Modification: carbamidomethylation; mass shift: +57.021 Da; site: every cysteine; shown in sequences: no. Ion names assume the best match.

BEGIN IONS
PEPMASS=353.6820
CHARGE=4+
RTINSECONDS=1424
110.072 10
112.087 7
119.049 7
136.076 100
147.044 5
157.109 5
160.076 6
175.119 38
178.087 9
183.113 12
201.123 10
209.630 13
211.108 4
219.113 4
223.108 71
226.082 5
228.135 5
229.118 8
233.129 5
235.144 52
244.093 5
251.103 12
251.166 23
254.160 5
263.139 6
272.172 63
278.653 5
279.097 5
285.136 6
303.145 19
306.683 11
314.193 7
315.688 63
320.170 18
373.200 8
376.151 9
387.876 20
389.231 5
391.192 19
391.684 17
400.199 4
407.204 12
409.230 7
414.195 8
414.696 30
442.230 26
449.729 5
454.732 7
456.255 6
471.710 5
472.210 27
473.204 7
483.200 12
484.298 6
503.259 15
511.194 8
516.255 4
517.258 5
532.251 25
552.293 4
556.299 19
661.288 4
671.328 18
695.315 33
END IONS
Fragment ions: immonium R-NH3 112.087, immonium Y 136.076, y1-H2O 157.109, y1 175.119, a2 223.108, b2 251.103, y4 2+ 251.166, internal RP 254.160, internal YD 279.097, y5-H2O 2+ 306.683, y2-NH3 314.193, y5 2+ 315.688, internal YR 320.170, y6 2+ 373.200, internal PYD 376.151, y9 3+ 387.876, b3 407.204, y10 3+ 442.230, y7 2+ 454.732, internal EGLR 456.255, y4-NH3 484.298, y8 2+ 503.259, b9-H2O 2+ 532.251
Peptide call: SYRPYDEGLRR
How sure: 0.99
Other candidates: nothing close
PTMs: none
Precursor mass error: -1.1 ppm
Explained intensity: 50%

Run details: Source organism: Homo sapiens. Fragmentation: HCD.